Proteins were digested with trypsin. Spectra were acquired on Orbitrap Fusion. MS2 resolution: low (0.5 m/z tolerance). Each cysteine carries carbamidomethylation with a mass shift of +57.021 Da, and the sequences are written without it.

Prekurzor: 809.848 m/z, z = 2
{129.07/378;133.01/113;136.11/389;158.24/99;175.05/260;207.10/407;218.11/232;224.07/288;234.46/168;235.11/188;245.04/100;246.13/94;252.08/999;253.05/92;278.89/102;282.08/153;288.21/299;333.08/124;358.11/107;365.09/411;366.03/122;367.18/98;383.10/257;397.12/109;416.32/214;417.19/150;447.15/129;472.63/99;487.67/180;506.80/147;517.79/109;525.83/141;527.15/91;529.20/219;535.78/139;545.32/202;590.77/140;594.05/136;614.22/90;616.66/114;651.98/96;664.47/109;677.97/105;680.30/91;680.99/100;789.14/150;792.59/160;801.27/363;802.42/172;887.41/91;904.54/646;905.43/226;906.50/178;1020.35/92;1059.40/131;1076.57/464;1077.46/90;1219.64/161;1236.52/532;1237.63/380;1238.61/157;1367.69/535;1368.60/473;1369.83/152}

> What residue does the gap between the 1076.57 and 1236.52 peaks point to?
With a residue mass of 160.03, cysteine (C) with carbamidomethylation matches the gap of 159.95.

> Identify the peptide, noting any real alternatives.
1) HNMCGDTEEEKIR (confidence 99%)

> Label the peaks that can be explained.
y1 175.05; a2 224.07; b2-NH3 235.11; b2 252.08; y2 288.21; b6^2 358.11; b3-H2O 365.09; b3 383.10; y3 416.32; y4 545.32; p-H2O^2 801.27; y7-NH3 887.41; y7 904.54; y7 13C 905.43; y9 1076.57; y9 13C 1077.46; y10 1236.52; y10 13C 1237.63; y11 1367.69; y11 13C 1368.60

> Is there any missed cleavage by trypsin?
Yes, 1: after K11.

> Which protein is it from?
Glutathione S-transferase Mu 5 (Gstm5, Q9Z1B2), residues 88 to 100.

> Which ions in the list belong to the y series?
y1, y2, y3, y4, y7, y9, y10 and y11.